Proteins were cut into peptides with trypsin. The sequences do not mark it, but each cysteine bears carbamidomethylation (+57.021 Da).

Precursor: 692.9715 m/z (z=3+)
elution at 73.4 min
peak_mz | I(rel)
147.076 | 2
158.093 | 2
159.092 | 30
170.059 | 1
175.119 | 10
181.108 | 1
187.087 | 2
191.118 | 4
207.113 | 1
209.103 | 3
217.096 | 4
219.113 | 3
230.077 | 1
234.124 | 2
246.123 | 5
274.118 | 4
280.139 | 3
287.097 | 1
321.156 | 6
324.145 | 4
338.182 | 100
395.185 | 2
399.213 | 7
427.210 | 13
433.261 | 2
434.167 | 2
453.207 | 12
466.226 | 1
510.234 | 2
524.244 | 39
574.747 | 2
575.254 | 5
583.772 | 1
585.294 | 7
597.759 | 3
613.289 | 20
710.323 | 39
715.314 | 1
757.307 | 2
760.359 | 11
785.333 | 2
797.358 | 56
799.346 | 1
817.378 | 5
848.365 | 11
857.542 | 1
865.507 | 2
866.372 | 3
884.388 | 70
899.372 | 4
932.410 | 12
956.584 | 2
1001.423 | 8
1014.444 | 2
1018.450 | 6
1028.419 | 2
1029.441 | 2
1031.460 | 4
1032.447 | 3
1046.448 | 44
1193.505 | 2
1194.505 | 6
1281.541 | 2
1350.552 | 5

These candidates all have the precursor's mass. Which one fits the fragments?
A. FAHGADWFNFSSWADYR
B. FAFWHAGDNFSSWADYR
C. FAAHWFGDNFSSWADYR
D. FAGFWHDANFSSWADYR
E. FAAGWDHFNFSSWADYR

C fits best. The b and y ions that match come to 13 for A, 14 for B, 16 for C, 12 for D and 14 for E.

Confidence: 0.99
Interpreted peaks: 158.093 (y1-NH3), 159.092 (Imm-W), 175.119 (y1), 181.108 (internal AH-CO), 191.118 (a2), 209.103 (internal AH), 219.113 (b2), 230.077 (internal DN), 246.123 (internal SW-CO), 274.118 (internal SW), 280.139 (internal AAH), 287.097 (internal GDN), 321.156 (y2-NH3), 324.145 (internal HW), 338.182 (y2), 395.185 (internal AHW), 399.213 (a4), 427.210 (b4), 434.167 (internal FGDN), 453.207 (y3), 524.244 (y4), 585.294 (a5), 613.289 (b5), 710.323 (y5), 760.359 (b6), 797.358 (y6), 817.378 (b7), 866.372 (y7-H2O), 884.388 (y7), 932.410 (b8), 1014.444 (y8-NH3), 1018.450 (a9), 1031.460 (y8), 1046.448 (b9), 1193.505 (b10), 1350.552 (b12-NH3)